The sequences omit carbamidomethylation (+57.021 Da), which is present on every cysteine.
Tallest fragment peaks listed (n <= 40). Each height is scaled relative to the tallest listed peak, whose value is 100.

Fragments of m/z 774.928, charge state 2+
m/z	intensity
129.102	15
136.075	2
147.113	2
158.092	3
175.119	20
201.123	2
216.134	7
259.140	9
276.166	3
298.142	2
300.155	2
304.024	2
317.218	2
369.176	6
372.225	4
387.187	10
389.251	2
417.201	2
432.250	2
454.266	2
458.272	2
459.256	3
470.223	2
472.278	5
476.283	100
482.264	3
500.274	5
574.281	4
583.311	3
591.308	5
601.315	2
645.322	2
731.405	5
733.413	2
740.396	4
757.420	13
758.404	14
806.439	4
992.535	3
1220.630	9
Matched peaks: y1-H2O = 129.102, y1 = 147.113, b2 = 201.123, y3 = 317.218, y4 = 432.250, b13²⁺ = 645.322, y7-H2O = 731.405, y8 = 806.439, y10 = 992.535, y12 = 1220.630
Match: ISKPMSVGGLFDGLK
Reliability: 90%
PTMs: none; Elemental formula: C70H117N17O20S; Share of listed intensity explained: 16%; Protein match: Cell division protein FtsA (ftsA, A0ABN0B8A8); Position in protein: 353-367; Measured neutral mass: 1547.841 Da

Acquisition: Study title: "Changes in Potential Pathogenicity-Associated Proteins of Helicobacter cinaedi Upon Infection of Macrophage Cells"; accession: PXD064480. The biological source of the sample is Helicobacter cinaedi CCUG 18818 = ATCC BAA-847. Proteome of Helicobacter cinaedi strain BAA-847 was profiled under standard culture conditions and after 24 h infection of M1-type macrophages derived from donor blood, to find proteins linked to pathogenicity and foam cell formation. Sample details: strain: ATCC BAA-847. Protease: trypsin. Measured on Q Exactive HF.